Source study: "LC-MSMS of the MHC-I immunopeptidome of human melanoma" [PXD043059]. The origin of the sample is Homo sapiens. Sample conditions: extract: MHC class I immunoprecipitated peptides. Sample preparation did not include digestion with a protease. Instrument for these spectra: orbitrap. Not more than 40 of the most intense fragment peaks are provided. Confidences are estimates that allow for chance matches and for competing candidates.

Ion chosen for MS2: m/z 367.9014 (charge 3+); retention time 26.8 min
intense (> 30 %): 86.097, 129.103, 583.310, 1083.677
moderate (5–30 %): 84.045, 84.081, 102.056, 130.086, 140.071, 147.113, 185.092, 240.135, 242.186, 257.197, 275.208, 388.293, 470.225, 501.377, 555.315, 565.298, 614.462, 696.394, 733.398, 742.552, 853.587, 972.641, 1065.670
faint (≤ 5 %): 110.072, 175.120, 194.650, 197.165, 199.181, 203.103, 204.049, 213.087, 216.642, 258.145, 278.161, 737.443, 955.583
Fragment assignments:
| m/z | ion |
|---|---|
| 84.045 | E-H2O immonium |
| 84.081 | K-NH3 immonium |
| 86.097 | L/I immonium |
| 102.056 | a1 |
| 129.103 | y1-H2O |
| 130.086 | y1-NH3 |
| 147.113 | y1 |
| 194.650 | y3^2 |
| 203.103 | a2 |
| 213.087 | b2-H2O |
| 240.135 | internal-EK-H2O |
| 242.186 | internal-KI |
| 257.197 | y2-H2O |
| 258.145 | internal-EK |
| 275.208 | y2 |
| 388.293 | y3 |
| 470.225 | b4-H2O |
| 501.377 | y4 |
| 583.310 | b5-H2O |
| 614.462 | y5 |
| 696.394 | b6-H2O |
| 742.552 | y6 |
| 853.587 | y7-H2O |
| 955.583 | b8 |
| 972.641 | y8 |
Best hit: ETEKILIKK
Confidence: 0.99
Mods: none
Calculated monoisotopic mass: 1100.6805 Da
Matched intensity: 79%
Backbone bonds with an ion: 7 of 8
Precursor neutral mass: 1100.682 Da